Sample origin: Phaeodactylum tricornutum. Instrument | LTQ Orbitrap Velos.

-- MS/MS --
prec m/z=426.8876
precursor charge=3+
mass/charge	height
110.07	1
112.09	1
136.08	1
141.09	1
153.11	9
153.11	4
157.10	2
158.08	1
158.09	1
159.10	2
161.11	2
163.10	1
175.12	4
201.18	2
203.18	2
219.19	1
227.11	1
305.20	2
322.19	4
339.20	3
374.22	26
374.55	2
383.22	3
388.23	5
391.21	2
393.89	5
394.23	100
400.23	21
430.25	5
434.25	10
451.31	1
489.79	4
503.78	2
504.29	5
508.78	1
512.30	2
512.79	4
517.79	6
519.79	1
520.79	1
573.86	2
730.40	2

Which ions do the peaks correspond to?
394.23 precursor-98^3 | 374.22 y6-98^2 | 434.25 b1 | 430.25 b5-98^2 | 504.29 y4-98 | 322.19 y2 | 175.12 y1 | 339.20 b3^2 | 503.78 b6-98^2 | 391.21 y3-98 | 158.09 y1-17 | 112.09 imm R-17

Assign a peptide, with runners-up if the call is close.
[iTRAQ8plex]-ESRLS[Phospho]FR
Confidence: confident

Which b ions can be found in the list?
b1 and b3.